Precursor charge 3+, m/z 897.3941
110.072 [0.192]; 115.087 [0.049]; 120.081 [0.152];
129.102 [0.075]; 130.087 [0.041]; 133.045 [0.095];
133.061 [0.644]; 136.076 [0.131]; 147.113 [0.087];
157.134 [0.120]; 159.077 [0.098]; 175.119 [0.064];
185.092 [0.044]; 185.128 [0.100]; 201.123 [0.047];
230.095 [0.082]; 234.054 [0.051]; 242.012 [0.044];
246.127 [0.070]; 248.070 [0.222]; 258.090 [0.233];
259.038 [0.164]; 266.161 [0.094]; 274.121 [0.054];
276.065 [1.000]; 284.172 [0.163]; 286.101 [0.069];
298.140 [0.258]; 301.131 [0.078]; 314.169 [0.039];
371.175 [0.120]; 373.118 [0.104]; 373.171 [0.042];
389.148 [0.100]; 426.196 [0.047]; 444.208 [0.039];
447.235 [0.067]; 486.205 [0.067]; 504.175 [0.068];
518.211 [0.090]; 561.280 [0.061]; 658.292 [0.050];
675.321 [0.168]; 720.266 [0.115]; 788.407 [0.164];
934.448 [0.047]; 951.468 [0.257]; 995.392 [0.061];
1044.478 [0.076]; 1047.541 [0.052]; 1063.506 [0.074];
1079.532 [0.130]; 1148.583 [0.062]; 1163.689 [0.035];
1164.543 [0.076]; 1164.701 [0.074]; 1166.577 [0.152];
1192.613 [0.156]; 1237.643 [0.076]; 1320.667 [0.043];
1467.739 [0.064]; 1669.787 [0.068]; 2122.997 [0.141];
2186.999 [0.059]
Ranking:
1. DC[+57.0215]IDPC[+57.0215]LM[+15.9949]SDFQLQYLNNYHK (prob. 0.99)
PTMs: carbamidomethylation on C2, carbamidomethylation on C6 and oxidation on M8 | Formula: C116H172N30O38S3 | Monoisotopic mass: 2689.1611 Da | Explained intensity: 65% | Cleavages seen: 15 of 20 | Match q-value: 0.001 | Precursor neutral mass: 2689.160 Da | Order not fixed by the main ion series: D1-C2, P5-M8, S9-D10
Peak identities: 147.113 [y1], 284.172 [y2], 447.235 [y3], 561.280 [y4], 675.321 [y5], 788.407 [y6], 951.468 [y7], 1079.532 [y8], 1192.613 [y9], 1320.667 [y10], 1467.739 [y11], 1669.787 [y13], 2186.999 [y17], 276.065 [b2], 389.148 [b3], 504.175 [b4], 129.102 [y1-H2O], 130.087 [y1-NH3], 266.161 [y2-H2O], 658.292 [y5-NH3], 934.448 [y7-NH3], 2122.997 [y17-CH4SO], 248.070 [a2], 230.095 [internal PC[+57.0215]-CO], 246.127 [internal C[+57.0215]I-CO], 258.090 [internal PC[+57.0215]], 274.121 [internal C[+57.0215]I], 301.131 [internal YH], 371.175 [internal PC[+57.0215]L], 373.118 [internal DPC[+57.0215]], 486.205 [internal C[+57.0215]IDP], 518.211 [internal PC[+57.0215]LM[+15.9949]], 720.266 [internal PC[+57.0215]LM[+15.9949]SD], 110.072 [imm H], 120.081 [imm F], 133.045 [imm C(cam)], 136.076 [imm Y]

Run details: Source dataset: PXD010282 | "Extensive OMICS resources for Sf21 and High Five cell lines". Species in the dataset: Spodoptera frugiperda and Trichoplusia ni. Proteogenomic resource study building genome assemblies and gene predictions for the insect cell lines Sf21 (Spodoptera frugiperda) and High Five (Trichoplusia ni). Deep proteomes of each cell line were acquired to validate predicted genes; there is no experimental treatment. The sample: strain: Sf21; material: cells; extract: tryptic peptides, high pH reversed-phase prefractionated; method: MaxQuant Andromeda peak list, HCD FTMS. The peptides result from digestion with trypsin. Charge deconvolution was applied to those fragments whose charge was readable.